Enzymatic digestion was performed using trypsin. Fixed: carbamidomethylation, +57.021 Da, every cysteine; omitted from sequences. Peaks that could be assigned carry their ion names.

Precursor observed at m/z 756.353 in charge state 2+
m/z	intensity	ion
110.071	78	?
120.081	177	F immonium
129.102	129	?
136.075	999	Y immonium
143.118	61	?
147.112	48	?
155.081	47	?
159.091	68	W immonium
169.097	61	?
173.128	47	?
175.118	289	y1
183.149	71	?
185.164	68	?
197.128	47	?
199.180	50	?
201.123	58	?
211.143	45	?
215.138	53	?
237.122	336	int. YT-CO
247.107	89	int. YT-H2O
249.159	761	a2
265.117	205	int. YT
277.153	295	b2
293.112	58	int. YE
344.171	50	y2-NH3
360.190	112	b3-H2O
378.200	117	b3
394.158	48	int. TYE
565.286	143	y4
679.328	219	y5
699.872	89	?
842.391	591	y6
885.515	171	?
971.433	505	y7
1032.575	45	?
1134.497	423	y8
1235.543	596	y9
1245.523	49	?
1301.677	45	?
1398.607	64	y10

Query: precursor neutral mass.
1510.691 Da, obtained as 2 × (m/z − 1.00728).

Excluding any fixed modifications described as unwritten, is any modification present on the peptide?
No, none to report.

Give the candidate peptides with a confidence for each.
LYTYEYNGFWR
Conf.: high, 99%

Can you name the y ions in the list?
y1, y4, y5, y6, y7, y8, y9 and y10.